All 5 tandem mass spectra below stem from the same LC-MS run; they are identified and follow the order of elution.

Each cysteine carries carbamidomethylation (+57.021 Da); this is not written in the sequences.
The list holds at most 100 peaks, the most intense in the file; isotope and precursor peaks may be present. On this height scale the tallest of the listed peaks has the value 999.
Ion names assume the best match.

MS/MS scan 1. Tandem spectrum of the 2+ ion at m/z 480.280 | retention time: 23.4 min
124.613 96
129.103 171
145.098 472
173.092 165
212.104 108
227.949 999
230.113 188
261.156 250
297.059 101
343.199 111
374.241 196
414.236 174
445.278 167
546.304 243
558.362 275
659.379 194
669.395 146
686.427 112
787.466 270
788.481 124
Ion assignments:
y2 +NK: 261.156
y3 +I: 374.241
y4 +A: 445.278
y5 +L: 558.362
y6 +Q: 686.427
y7 +T: 787.466
b2 +TA: 173.092
y1-18: 129.103
y6-17: 669.395
a2: 145.098
int TQ-18: 212.104
int TQ: 230.113
int TQL: 343.199
int ATQL: 414.236
Rank 1: TATQLAINK
Estimated probability: 99%
Alternatives: n/a
Monoisotopic mass: 958.5447 Da
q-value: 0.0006

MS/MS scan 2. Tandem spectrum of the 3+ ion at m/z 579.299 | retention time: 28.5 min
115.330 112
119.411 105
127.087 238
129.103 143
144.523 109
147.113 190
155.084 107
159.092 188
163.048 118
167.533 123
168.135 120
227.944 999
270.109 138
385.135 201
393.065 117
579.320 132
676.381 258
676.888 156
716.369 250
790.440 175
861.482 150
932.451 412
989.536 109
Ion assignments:
y1 +K: 147.113
y7: 790.440
y8 +A: 861.482
y9 +Q: 989.536
y12(2+) +PKH: 676.381
b2 +GP: 155.084
b3 +D: 270.109
b4 +D: 385.135
y1-18: 129.103
a2: 127.087
immonium W: 159.092
y12(2+) isotope: 676.888
Rank 1: GPDDPKHQASGTVWLK
Estimated probability: 90%
Alternatives: n/a
Monoisotopic mass: 1734.8689 Da
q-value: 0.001

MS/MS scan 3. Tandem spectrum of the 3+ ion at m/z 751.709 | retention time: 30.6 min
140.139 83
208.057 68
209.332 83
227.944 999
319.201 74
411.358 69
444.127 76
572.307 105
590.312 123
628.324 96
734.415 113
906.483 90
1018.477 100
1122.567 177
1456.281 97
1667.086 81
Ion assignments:
y3 +TAK: 319.201
y7: 734.415
y9 +TA: 906.483
y11 +SE: 1122.567
b6: 590.312
b10: 1018.477
b6-18: 572.307
Rank 1: TSKSSVPDSEISETATNTVTAK
Estimated probability: 90%
Alternatives: n/a
Monoisotopic mass: 2252.1020 Da
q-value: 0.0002

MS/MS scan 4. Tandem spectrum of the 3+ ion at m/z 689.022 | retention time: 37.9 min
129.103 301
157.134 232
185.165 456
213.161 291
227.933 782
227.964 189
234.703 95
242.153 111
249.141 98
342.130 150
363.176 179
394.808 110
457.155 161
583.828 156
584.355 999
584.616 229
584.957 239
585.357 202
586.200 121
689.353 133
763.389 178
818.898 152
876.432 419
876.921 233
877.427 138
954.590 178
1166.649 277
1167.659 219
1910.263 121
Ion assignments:
y5: 584.355
y8 +ELK: 954.590
y10 +PD: 1166.649
y10(2+): 583.828
y13(2+) +DDE: 763.389
y15(2+) +PE: 876.432
b2 +LV: 213.161
y14-18(2+): 818.898
a2: 185.165
int LQ: 242.153
int PED: 342.130
int PEDD: 457.155
int PEDDE: 586.200
y5 isotope: 585.357
y10 isotope: 1167.659
Rank 1: LVTPEDDEPDELKPALQR
Estimated probability: 90%
Alternatives: n/a
Monoisotopic mass: 2064.0375 Da
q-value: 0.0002

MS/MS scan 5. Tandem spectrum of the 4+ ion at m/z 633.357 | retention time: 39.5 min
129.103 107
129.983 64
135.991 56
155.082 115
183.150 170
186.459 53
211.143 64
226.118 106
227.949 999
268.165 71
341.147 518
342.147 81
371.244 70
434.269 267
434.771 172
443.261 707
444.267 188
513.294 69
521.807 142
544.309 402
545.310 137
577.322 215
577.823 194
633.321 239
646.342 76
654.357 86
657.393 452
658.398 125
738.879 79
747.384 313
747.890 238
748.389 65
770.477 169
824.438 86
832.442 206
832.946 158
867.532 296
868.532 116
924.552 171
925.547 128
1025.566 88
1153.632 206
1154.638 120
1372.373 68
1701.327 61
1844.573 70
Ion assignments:
y4: 443.261
y5 +T: 544.309
y6 +I: 657.393
y7 +L: 770.477
y8 +P: 867.532
y8(2+): 434.269
y9 +G: 924.552
b10: 1025.566
b10(2+): 513.294
b11 +Q: 1153.632
b11(2+): 577.322
b13(2+) +PG: 654.357
b15(2+) +AD: 747.384
b17(2+) +LG: 832.442
y1-18: 129.103
b15-17(2+): 738.879
int PG: 155.082
int PL-28: 183.150
int PL: 211.143
int QP: 226.118
int LGP: 268.165
int DQP: 341.147
int DQP isotope: 342.147
y8(2+) isotope: 434.771
y4 isotope: 444.267
y5 isotope: 545.310
b11(2+) isotope: 577.823
y6 isotope: 658.398
b15(2+) isotope: 747.890
b15(2+) 2nd isotope: 748.389
b17(2+) isotope: 832.946
y8 isotope: 868.532
y9 isotope: 925.547
b11 isotope: 1154.638
Rank 1: AKKLQVNAGDQPGADLGPLITPQAK
Estimated probability: 90%
Alternatives: n/a
Monoisotopic mass: 2529.3915 Da
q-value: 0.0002

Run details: Species in the dataset: Mus musculus and Heterocephalus glaber. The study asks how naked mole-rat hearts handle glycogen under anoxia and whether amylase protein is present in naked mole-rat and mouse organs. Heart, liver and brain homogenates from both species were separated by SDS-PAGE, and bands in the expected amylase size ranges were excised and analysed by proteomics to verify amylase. Sample conditions: extract: in-gel tryptic digest. The protease here was trypsin. The instrument in this experiment was Orbitrap Exploris 480; ions were fragmented by HCD.